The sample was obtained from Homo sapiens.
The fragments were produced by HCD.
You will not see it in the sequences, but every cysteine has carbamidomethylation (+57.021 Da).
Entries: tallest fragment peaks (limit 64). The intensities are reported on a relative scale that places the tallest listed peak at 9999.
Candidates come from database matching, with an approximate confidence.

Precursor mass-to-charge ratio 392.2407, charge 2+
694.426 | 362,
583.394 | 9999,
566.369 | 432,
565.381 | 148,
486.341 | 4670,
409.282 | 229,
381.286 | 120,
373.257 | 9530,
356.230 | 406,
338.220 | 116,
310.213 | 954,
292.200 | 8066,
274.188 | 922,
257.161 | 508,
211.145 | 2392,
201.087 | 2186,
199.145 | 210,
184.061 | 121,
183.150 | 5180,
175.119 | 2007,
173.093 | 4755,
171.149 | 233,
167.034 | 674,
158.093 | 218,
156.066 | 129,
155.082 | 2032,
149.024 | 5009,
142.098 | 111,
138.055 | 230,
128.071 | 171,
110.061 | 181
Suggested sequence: AEPIVVR (prob. 0.99)
Mods: none; Monoisotopic mass: 782.4650 Da; Neutral mass: 782.467 Da; Order not fixed by the main ion series: A1-E2
Ions assigned:
158.09 → y1-NH3+
171.15 → int(VV-CO)
173.09 → a2+
175.12 → y1+
183.15 → int(PI-CO)
199.15 → int(VV)
201.09 → b2+
211.15 → int(PI)
257.16 → y2-NH3+
274.19 → y2+
292.20 → y5++
310.21 → int(PIV)
356.23 → y3-NH3+
373.26 → y3+
409.28 → int(PIVV)
486.34 → y4+
566.37 → y5-NH3+
583.39 → y5+
694.43 → y6-H2O+